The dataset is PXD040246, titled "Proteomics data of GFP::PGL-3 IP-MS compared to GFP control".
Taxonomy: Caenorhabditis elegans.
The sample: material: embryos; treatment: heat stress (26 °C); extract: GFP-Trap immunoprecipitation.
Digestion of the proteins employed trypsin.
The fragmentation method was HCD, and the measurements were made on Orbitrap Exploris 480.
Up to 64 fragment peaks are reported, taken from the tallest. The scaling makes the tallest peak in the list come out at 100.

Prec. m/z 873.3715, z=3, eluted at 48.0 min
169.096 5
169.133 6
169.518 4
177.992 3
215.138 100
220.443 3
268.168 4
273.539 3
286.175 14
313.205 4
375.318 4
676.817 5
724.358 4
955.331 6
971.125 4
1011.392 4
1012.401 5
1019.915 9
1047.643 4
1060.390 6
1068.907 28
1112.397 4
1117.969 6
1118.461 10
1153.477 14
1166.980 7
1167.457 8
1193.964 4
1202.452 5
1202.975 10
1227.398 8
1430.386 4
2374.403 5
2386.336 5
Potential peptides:
1) RRS[Phospho]DGDDDDDGPGNWGNLNPVAPV 0.70
2) other 0.30
Observed mass: 2617.093 Da
Peaks accounted for:
169.096: internal-AP
215.138: y2
286.175: y3
313.205: b2
955.331: b17²⁺
1019.915: b19-H3PO4²⁺
1060.390: b19-NH3²⁺
1068.907: b19²⁺
1117.969: b21-H3PO4²⁺
1118.461: b21-H3PO4²⁺ 13C
1153.477: b22-H3PO4²⁺
1166.980: b21²⁺
1193.964: b22-NH3²⁺
1227.398: b10